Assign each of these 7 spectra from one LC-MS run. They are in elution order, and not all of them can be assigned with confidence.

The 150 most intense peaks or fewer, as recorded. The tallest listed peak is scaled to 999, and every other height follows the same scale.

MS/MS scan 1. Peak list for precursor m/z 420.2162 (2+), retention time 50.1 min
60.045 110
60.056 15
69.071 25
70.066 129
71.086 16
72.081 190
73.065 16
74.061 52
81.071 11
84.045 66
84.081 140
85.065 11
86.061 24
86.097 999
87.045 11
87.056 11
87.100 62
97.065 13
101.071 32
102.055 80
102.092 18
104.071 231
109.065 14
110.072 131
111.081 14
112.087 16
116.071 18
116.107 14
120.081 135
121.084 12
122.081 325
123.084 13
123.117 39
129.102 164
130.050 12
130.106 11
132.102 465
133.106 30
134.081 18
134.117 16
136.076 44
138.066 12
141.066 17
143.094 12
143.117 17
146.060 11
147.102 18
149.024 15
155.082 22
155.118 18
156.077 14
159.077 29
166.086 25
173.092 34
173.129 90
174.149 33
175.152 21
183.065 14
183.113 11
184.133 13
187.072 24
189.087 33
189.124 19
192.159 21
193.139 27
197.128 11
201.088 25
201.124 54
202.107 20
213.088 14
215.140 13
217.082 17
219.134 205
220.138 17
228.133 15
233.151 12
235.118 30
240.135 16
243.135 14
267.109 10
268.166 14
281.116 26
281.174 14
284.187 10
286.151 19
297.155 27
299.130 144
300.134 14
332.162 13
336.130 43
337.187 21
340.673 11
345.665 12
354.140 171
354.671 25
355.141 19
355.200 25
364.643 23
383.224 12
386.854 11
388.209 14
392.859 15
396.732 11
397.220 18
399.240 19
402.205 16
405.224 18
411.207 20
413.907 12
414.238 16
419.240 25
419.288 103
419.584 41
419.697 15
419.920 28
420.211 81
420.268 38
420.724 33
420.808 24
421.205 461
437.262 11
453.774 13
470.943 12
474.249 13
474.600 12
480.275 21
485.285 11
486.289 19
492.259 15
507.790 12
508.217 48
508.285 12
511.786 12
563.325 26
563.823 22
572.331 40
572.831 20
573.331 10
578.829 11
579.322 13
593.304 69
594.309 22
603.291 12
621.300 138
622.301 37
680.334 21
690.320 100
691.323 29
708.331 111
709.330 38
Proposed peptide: SEHPGLSI
Probability correct: 0.80
Interpreted peaks: imm. L/I 86.097, y1 132.102, y2 219.134, b3 354.140, b6 621.300, imm. H 110.072, imm. P 70.066, b7 708.331, a1 60.045, b7-H2O 690.320, imm. E 102.055, a6 593.304, imm. E-H2O 84.045, imm. L/I iso1 87.100, y2-H2O 201.124, b5 508.217, b3-H2O 336.130, b7 iso1 709.330, b6 iso1 622.301, a2 189.087, internal HP 235.118, y1 iso1 133.106, b7-H2O iso1 691.323, internal PGLS 355.200, b7++ 354.671, internal PG 155.082, a6 iso1 594.309, a7 680.334, p-H2O++ 411.207, b3 iso1 355.141, y5 486.289, internal HPGL 405.224, b2 217.082, y2 iso1 220.138, internal PGL 268.166, b6-H2O 603.291, b7-H2O++ 345.665, internal EH 267.109

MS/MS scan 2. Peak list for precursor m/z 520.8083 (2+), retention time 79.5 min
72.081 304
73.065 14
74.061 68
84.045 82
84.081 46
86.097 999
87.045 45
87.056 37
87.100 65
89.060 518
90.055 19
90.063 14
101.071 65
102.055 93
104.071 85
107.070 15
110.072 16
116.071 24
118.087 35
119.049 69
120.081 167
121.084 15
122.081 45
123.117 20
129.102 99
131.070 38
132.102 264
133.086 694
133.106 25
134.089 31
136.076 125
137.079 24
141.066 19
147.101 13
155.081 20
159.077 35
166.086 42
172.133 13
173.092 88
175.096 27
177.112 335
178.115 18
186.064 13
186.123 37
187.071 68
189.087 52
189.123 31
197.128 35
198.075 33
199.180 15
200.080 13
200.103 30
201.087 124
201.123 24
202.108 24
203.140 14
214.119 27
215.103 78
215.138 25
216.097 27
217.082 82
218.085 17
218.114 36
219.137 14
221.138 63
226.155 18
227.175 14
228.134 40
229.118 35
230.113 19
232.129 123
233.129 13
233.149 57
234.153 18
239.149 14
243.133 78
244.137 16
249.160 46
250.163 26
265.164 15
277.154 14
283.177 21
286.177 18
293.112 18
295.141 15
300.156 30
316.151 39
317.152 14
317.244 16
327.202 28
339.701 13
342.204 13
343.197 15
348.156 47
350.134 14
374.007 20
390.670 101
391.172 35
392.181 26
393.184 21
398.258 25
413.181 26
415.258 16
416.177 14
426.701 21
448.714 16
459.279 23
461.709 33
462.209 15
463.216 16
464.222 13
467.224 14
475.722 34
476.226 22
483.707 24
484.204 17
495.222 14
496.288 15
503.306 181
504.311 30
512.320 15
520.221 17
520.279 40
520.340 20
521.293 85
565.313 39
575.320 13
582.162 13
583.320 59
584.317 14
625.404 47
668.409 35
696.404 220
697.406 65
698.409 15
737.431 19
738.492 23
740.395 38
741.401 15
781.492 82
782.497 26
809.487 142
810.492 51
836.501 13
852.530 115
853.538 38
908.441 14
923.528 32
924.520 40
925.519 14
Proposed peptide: REPLSLINV
Probability correct: 0.85
Mods: none
Theoretical neutral mass: 1039.6026 Da
Protein's organism: Homo sapiens
Interpreted peaks: imm. L/I 86.097, imm. V 72.081, b6 696.404, b7 809.487, y2 232.129, imm. E 102.055, imm. E-H2O 84.045, a7 781.492, y2-NH3 215.103, b6 iso1 697.406, imm. L/I iso1 87.100, b5 583.320, b7 iso1 810.492, b5-H2O 565.313, imm. N 87.056, y1 118.087, a6 668.409, b8 923.528, y3-H2O 327.202, y2-H2O 214.119, a7 iso1 782.497, b4 496.288, b6 iso2 698.409, b6-H2O++ 339.701

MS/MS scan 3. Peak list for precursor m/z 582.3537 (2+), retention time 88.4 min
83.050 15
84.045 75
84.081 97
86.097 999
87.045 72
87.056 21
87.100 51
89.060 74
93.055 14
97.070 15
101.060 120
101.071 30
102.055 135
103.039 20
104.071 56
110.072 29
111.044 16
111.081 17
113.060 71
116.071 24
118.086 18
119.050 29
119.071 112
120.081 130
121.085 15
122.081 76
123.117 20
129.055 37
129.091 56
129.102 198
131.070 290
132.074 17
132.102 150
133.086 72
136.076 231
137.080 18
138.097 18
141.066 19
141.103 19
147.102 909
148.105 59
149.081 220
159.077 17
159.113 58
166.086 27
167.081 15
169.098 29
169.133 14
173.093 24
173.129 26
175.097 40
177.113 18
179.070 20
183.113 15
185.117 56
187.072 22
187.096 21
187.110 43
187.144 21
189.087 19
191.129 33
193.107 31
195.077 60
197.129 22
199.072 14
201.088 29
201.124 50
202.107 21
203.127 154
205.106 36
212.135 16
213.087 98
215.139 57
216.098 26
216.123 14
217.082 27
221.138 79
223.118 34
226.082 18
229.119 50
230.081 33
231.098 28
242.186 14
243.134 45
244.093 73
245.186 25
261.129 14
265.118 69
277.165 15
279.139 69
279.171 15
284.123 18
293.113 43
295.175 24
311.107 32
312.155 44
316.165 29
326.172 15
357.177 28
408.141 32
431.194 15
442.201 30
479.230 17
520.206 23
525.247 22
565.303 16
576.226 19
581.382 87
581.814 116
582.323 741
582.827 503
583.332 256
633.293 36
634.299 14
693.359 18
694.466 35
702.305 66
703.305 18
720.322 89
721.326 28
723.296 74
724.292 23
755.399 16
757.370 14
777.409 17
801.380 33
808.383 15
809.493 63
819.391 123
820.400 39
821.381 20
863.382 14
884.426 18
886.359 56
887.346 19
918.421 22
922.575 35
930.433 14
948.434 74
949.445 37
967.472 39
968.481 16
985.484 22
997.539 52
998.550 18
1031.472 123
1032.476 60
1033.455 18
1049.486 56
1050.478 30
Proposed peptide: unidentified

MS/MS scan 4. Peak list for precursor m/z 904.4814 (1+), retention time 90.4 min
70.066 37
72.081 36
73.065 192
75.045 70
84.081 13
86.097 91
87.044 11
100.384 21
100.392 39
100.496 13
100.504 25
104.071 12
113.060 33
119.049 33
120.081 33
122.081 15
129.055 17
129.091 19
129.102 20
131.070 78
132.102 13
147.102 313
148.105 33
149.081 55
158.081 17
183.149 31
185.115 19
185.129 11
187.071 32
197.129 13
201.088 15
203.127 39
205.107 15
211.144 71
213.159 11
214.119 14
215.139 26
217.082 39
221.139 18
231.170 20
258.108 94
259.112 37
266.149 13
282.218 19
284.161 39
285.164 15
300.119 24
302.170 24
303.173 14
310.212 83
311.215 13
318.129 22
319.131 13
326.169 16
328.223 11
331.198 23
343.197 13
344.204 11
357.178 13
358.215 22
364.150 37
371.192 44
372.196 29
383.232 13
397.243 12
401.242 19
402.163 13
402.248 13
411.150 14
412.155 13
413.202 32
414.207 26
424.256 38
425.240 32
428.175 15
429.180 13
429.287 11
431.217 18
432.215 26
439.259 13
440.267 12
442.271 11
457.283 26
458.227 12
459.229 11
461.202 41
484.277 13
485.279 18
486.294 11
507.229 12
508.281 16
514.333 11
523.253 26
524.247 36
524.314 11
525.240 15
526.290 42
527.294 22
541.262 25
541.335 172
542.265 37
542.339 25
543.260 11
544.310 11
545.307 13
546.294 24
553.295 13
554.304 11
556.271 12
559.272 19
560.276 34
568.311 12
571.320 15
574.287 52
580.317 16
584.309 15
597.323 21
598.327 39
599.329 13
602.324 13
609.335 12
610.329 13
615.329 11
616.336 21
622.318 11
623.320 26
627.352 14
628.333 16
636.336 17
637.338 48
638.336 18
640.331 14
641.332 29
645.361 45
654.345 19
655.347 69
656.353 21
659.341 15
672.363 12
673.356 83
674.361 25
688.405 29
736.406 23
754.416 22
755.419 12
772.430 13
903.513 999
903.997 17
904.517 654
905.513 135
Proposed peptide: SEFPLVNV
Probability correct: 0.90
Mods: none
Theoretical neutral mass: 903.4702 Da
Protein's organism: Homo sapiens
Interpreted peaks: y5 541.335, imm. L/I 86.097, b6 673.356, internal PLV 310.212, b6-H2O 655.347, b5 574.287, a6 645.361, b4 461.202, b2 217.082, internal PLVN 424.256, imm. P 70.066, b3 364.150, imm. V 72.081, imm. F 120.081, y6 688.405, internal FPLV 457.283, b6 iso1 674.361, y5 iso1 542.339, a5 546.294, y3 331.198, internal FPL 358.215, b6-H2O iso1 656.353, y2-H2O 214.119, internal PLV iso1 311.215, b5-H2O 556.271

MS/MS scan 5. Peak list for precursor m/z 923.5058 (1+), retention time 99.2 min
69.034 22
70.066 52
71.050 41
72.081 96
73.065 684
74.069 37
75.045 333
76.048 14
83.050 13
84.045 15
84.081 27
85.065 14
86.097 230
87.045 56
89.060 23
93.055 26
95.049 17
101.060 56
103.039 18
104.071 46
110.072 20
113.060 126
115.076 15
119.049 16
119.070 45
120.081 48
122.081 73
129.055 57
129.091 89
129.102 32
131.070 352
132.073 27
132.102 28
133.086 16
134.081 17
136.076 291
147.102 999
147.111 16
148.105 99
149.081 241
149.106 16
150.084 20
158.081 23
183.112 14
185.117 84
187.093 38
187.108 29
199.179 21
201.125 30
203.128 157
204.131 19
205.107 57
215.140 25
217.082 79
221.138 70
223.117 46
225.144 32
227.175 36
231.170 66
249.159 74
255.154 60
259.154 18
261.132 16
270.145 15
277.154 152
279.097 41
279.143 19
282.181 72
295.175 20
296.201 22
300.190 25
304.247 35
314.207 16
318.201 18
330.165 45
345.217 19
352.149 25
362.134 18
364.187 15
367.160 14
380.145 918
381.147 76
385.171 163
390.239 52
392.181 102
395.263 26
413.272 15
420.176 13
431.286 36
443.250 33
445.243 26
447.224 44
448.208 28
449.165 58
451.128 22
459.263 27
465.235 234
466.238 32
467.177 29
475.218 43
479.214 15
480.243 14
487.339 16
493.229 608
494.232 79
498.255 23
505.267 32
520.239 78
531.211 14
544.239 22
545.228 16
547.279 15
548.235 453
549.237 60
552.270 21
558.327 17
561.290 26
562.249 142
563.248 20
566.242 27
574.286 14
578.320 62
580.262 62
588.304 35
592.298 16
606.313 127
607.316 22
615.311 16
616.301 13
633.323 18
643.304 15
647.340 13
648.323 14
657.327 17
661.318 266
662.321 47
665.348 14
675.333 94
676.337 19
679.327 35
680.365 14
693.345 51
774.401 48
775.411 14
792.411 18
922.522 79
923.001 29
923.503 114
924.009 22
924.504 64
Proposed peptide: TDYIISVL
Probability correct: 0.90
Mods: none
Theoretical neutral mass: 922.5011 Da
Protein's organism: Homo sapiens
Interpreted peaks: b3 380.145, b4 493.229, imm. Y 136.076, a4 465.235, imm. L/I 86.097, b5 606.313, p 923.503, internal DYI 392.181, imm. V 72.081, b6-H2O 675.333, b4 iso1 494.232, b2 217.082, b3 iso1 381.147, y2 231.170, p iso1 924.504, a5 578.320, internal YII 390.239, b6 693.345, b7-H2O 774.401, b4-H2O 475.218, y4 431.286, b5-H2O 588.304, internal DYII 505.267, a4 iso1 466.238, y1 132.102, y3-H2O 300.190, a3 352.149, b5 iso1 607.316, b6-H2O iso1 676.337, b7 792.411, y3 318.201, internal IIS 314.207, y4-H2O 413.272, a6 665.348, b7-H2O iso1 775.411

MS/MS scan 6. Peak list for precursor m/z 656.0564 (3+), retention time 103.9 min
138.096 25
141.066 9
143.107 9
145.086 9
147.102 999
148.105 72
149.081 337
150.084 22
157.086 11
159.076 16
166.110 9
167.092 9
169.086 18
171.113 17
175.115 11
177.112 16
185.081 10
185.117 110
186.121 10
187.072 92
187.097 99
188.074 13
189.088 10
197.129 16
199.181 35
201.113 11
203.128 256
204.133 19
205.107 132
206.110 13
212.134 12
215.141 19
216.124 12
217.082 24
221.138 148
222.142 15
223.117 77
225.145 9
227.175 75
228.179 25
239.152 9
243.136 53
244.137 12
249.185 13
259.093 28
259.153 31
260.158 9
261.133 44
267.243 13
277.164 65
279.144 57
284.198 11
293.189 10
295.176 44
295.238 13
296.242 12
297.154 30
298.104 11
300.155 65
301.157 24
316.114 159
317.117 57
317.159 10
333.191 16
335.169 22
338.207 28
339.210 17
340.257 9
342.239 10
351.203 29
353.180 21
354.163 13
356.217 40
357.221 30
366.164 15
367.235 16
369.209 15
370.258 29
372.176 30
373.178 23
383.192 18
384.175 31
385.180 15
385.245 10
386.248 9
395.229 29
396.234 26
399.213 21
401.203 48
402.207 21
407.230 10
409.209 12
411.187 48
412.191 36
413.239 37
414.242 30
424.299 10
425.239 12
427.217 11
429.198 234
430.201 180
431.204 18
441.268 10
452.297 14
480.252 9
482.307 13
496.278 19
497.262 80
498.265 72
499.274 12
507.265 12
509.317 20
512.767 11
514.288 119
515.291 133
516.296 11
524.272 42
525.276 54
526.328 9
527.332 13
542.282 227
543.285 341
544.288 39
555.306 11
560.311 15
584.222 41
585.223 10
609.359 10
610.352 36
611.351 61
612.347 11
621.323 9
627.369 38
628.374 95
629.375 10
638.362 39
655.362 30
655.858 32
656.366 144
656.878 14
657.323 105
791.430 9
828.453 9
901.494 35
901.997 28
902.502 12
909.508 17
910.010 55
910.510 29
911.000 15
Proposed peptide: not identified

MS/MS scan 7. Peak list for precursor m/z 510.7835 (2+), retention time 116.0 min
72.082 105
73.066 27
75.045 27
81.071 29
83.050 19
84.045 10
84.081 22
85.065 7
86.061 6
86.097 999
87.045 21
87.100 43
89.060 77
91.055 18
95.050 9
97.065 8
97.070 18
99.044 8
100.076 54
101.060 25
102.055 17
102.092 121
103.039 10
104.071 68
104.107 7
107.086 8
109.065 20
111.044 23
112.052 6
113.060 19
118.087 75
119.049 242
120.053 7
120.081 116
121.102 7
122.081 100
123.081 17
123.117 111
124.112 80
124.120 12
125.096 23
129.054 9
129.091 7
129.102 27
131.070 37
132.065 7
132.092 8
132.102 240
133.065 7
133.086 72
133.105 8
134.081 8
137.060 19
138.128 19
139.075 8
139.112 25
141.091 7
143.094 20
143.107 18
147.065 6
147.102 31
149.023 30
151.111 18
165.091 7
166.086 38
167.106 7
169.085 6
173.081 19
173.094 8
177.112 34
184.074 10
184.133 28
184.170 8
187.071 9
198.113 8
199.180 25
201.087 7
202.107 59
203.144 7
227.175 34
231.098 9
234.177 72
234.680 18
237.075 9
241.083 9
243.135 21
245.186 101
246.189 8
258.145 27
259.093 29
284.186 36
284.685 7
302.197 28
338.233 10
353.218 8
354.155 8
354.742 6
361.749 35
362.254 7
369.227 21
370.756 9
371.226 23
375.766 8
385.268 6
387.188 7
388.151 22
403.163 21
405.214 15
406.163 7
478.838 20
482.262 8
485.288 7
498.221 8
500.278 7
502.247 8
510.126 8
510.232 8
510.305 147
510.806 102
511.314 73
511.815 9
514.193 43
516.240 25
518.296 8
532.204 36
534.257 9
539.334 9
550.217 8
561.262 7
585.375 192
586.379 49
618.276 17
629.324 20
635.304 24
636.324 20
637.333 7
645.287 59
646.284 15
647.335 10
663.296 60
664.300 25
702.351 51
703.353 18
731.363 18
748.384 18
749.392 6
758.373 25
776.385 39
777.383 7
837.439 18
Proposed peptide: LEGDTFLLL
Probability correct: 0.85
Mods: none
Theoretical neutral mass: 1019.5539 Da
Interpreted peaks: imm. L/I 86.097, y1 132.102, imm. F 120.081, y2 245.186, b6 663.296, b6-H2O 645.287, imm. L/I iso1 87.100, b7 776.385, y2-H2O 227.175, b7-H2O 758.373, b6 iso1 664.300, a6 635.304, b2 243.135, imm. E 102.055, b6-H2O iso1 646.284, imm. E-H2O 84.045, b5-H2O 498.221, y1 iso1 133.105, y2 iso1 246.189, b7 iso1 777.383

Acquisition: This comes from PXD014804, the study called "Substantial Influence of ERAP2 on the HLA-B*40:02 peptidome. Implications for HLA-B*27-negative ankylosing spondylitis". The analysed material came from Homo sapiens. The sample: strain: HMy2.C1R transfected with HLA-B*40:02; material: B lymphoblastoid cells; extract: HLA class I-bound peptides (W6/32 immunoaffinity, acid elution). The samples were not digested with a protease. The fragmentation method was HCD, and the measurements were made on Q Exactive.